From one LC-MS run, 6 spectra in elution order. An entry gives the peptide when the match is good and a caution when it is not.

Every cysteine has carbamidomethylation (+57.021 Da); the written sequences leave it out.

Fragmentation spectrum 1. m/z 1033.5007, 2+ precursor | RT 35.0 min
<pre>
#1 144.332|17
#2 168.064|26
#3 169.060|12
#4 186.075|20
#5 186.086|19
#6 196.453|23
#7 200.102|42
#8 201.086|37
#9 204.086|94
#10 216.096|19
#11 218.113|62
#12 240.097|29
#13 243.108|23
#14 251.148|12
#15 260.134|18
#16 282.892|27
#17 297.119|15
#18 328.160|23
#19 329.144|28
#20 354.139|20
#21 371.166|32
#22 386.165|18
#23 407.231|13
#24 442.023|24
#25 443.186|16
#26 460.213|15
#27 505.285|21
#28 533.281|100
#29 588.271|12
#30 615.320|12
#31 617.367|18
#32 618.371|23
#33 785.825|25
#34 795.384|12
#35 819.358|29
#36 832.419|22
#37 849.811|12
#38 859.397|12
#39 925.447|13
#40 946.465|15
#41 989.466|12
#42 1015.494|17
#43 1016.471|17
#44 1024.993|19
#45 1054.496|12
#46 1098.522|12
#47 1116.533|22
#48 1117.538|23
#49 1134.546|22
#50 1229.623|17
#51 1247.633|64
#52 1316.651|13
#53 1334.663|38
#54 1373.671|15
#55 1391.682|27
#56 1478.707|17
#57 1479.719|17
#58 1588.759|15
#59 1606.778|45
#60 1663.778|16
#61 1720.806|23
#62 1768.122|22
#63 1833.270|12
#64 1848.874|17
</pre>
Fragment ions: no assignments
Call: none found

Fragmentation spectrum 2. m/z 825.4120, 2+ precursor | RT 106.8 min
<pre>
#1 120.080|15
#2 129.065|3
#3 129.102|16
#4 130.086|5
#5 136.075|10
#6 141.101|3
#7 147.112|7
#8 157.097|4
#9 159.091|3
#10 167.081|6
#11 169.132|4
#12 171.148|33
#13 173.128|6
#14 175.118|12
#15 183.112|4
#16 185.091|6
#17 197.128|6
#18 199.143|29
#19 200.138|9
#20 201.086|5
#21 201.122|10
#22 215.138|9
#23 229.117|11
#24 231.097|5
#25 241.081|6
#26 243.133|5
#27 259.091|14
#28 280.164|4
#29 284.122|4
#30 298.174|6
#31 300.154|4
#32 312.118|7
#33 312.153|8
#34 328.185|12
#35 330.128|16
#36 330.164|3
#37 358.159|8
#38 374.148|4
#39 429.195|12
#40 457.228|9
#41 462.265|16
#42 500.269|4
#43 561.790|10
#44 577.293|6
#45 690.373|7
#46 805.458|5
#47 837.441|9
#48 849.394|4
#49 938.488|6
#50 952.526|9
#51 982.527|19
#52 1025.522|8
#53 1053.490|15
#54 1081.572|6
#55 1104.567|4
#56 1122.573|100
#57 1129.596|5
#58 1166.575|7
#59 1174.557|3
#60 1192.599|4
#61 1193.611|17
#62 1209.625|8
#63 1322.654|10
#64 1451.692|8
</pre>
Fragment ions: 175.12 is y(1) +R, 849.39 is y(8), 1053.49 is y(10) +GF, 1166.58 is y(11) +L, 284.12 is b(3) +ADP, 120.08 is imm(F)
Call: ADPSLLGFSVNASSER
Estimated confidence: medium, 70%
Likely also present: VVEEAPSTFLDSVTR [z=2] - 199.14 is b(2), 328.19 is b(3), 457.23 is b(4), 462.27 is y(4), 577.29 is y(5), 690.37 is y(6), 837.44 is y(7), 938.49 is y(8), 1025.52 is y(9), 1122.57 is y(10), 1193.61 is y(11), 1322.65 is y(12), 1451.69 is y(13)

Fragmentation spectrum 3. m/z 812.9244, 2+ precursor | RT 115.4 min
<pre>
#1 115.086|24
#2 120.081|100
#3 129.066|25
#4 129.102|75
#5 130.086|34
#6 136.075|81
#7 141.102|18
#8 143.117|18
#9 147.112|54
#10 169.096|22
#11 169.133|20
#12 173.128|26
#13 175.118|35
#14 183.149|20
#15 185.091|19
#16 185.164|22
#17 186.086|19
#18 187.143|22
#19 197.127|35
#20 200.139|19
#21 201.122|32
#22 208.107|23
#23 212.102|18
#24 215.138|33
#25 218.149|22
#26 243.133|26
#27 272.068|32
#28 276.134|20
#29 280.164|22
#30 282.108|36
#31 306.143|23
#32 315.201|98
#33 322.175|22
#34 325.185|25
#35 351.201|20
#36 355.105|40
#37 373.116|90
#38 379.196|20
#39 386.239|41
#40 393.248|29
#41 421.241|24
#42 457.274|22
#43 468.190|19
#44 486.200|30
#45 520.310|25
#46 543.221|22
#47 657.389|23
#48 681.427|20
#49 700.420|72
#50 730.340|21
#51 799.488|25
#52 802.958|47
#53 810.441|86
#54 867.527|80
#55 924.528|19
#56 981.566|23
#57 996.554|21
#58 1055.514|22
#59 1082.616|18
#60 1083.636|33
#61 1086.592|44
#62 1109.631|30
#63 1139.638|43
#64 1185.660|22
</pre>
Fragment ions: 175.12 is y(1) +R, 457.27 is b(4), 657.39 is b(6) +SL, 867.53 is b(8) +LP, 120.08 is imm(F)
Call: ETLLSLLPFFCER
Estimated confidence: very low, 20%
Also possible: QIGKGRYGEVWM(ox)GK (very low, 15%)

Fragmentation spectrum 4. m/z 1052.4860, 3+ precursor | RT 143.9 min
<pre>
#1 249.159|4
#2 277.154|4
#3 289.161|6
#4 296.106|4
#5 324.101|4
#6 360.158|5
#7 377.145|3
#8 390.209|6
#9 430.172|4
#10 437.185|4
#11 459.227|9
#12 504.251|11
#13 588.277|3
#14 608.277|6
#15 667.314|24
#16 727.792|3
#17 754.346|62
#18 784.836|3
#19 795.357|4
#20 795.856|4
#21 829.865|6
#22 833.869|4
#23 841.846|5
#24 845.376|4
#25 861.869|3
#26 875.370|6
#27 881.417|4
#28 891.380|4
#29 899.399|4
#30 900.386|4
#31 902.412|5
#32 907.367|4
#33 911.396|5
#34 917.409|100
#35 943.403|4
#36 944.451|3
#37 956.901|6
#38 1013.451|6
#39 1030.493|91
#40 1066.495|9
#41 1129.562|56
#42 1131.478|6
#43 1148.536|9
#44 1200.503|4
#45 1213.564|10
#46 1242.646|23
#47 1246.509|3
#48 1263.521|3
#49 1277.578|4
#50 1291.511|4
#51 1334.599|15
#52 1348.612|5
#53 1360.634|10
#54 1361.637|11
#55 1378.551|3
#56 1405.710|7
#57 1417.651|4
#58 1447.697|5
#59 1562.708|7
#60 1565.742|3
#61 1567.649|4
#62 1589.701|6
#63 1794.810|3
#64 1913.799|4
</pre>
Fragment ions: no assignments
Call: unknown

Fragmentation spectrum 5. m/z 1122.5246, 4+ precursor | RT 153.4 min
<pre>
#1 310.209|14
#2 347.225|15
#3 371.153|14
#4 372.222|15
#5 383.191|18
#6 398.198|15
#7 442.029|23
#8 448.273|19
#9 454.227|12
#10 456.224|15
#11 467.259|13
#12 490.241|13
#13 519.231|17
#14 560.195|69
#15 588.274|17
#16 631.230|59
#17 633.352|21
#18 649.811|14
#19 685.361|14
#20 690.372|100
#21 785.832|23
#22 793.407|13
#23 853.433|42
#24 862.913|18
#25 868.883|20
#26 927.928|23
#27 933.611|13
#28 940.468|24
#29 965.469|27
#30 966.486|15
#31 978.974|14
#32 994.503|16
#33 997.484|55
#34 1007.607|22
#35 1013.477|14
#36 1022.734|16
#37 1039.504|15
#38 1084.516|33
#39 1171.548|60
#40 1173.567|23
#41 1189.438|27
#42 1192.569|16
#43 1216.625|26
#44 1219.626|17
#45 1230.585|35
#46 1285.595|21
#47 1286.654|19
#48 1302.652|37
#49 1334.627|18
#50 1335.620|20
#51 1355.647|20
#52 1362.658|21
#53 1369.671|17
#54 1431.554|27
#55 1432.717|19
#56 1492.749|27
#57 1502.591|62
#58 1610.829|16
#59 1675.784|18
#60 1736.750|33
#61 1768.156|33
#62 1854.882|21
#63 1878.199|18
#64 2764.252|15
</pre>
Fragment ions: no assignments
Call: unidentified

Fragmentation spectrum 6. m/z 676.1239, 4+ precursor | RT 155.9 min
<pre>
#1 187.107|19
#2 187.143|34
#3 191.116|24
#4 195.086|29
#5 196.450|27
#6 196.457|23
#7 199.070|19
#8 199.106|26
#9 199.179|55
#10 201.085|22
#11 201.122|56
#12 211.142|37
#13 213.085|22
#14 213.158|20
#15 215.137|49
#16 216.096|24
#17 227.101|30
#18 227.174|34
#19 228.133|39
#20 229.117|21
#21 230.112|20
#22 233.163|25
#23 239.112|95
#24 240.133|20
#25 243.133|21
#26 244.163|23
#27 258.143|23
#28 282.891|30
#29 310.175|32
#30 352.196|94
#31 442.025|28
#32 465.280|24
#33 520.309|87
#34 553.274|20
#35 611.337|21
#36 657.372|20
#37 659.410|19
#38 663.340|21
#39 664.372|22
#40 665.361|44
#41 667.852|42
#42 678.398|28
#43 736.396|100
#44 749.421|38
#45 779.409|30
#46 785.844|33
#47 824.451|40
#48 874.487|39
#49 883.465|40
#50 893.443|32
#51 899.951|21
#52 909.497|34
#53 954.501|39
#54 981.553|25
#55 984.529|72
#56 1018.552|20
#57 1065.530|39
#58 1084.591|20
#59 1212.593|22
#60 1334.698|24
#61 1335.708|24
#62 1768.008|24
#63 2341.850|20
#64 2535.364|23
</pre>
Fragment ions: no assignments
Call: none found

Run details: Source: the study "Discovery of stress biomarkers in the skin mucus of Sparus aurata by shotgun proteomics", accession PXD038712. The sample is from Sparus aurata. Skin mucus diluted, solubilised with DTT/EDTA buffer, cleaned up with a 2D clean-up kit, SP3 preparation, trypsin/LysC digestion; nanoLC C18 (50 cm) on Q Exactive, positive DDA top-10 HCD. The sample: material: skin mucus; treatment: hypoxia. Protein digestion was performed with trypsin. The instrument used was Q Exactive.